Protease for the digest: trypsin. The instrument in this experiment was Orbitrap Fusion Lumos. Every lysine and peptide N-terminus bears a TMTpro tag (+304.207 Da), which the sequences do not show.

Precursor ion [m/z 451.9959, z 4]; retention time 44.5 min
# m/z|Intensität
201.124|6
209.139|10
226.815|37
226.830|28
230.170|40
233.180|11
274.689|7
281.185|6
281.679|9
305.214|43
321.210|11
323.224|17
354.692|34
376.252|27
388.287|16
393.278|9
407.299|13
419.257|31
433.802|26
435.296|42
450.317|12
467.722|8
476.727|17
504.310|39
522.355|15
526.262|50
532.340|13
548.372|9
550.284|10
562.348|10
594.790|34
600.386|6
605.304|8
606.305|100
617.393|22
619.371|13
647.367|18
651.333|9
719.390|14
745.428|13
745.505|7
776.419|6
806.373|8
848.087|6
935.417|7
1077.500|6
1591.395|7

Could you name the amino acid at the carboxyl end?
Arginine (R)

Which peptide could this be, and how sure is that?
#1 AQIHVEDTERFR, probability 0.99

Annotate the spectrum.
305.214 tag ion, 354.692 y5 2+, 376.252 b1, 467.722 y7-H2O 2+, 476.727 y7 2+, 504.310 b2, 526.262 y8 2+, 594.790 y9 2+, 617.393 b3, 651.333 y10 2+, 806.373 y6-NH3, 935.417 y7-NH3